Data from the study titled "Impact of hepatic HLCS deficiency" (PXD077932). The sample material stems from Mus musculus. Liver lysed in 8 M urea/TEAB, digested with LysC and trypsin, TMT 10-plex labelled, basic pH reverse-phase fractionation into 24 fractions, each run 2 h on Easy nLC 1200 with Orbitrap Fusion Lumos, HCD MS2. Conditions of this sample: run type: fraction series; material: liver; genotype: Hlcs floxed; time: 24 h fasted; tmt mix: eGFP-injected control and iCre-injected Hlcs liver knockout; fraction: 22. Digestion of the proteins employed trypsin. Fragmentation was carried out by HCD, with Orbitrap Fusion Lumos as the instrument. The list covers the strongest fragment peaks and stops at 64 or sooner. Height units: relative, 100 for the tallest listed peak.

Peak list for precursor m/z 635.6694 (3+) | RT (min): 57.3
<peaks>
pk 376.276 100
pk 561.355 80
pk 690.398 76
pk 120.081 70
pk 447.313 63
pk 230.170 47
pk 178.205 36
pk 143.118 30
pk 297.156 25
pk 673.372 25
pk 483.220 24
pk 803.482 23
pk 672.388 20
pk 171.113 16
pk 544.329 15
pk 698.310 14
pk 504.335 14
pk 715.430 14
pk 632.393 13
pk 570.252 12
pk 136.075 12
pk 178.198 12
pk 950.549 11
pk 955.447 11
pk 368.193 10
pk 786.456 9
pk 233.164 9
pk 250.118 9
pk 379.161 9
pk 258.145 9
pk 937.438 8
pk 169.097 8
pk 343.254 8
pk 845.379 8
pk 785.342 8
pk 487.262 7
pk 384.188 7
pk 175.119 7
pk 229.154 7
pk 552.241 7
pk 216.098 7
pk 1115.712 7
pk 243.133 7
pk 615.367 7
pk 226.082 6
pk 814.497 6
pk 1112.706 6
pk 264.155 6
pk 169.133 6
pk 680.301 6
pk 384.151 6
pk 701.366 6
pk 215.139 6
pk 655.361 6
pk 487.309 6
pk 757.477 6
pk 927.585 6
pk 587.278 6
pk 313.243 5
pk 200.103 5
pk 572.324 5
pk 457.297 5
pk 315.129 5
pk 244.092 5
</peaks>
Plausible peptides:
* GLSPAQADSQFLENAK[TMT6plex] [99%]
PTMs: a TMT 6/10/11-plex tag on K16; Calculated mass: 1903.9842 Da; Matched intensity: 72%; Bonds covered: 8 of 15; Protein's organism: Mus musculus; Measured neutral mass: 1903.986 Da; Order not fixed by the main ion series: G1-L2, P4-Q10
Peak assignments: 376.276 = y1 | 447.313 = y2 | 561.355 = y3 | 690.398 = y4 | 803.482 = y5 | 950.549 = y6 | 171.113 = b2 | 258.145 = b3 | 955.447 = b10 | 544.329 = y3-NH3 | 672.388 = y4-H2O | 673.372 = y4-NH3 | 786.456 = y5-NH3 | 937.438 = b10-H2O | 143.118 = a2 | 169.097 = int(PA) | 200.103 = int(AQ) | 215.139 = int(LE-CO) | 216.098 = int(SQ) | 226.082 = int(EN-H2O) | 243.133 = int(LE) | 244.092 = int(EN) | 297.156 = int(PAQ) | 315.129 = int(QAD) | 368.193 = int(PAQA) | 384.188 = int(SPAQ) | 483.220 = int(PAQAD) | 570.252 = int(PAQADS) | 120.081 = imm F | 230.170 = whole tag